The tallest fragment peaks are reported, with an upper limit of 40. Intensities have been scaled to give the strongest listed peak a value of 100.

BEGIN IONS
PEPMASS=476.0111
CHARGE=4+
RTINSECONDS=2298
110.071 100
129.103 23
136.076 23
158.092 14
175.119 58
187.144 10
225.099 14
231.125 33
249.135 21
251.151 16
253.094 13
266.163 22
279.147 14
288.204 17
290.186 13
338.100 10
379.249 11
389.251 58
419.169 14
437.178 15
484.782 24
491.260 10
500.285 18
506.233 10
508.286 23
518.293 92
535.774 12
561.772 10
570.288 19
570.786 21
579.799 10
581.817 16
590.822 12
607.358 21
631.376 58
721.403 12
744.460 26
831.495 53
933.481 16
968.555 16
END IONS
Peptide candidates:
1. KHLEVNPDHSIIETLR | 99%
Mods: none | Formula: C83H137N25O26 | Bond coverage: 13 of 15 | Observed mass: 1900.015 Da
Fragment annotation:
- 175.119: y1
- 288.204: y2
- 389.251: y3
- 518.293: y4
- 631.376: y5
- 744.460: y6
- 831.495: y7
- 968.555: y8
- 484.782: y8++
- 590.822: y10++
- 266.163: b2
- 379.249: b3
- 508.286: b4
- 607.358: b5
- 721.403: b6
- 933.481: b8
- 535.774: b9++
- 158.092: y1-NH3
- 500.285: y4-H2O
- 581.817: y10-H2O++
- 249.135: b2-NH3
- 491.260: b4-NH3
- 570.288: b10-H2O++
- 570.786: b10-NH3++
- 225.099: int. HS
- 251.151: int. HL
- 253.094: int. DH
- 437.178: int. PDHS
- 110.071: Imm-H

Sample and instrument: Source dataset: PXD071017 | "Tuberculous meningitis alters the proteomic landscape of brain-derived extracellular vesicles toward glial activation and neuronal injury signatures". Sample species: Oryctolagus cuniculus. Brain-derived extracellular vesicles were isolated from young rabbits with tuberculous meningitis (Mycobacterium tuberculosis infection) and from age-matched uninfected controls. Label-free proteomics compared the EV protein content between infected and uninfected animals, with 5 animals per group. Experimental condition: material: brain-derived extracellular vesicles. Digestion enzyme: trypsin. MS/MS acquired on Orbitrap Exploris 240.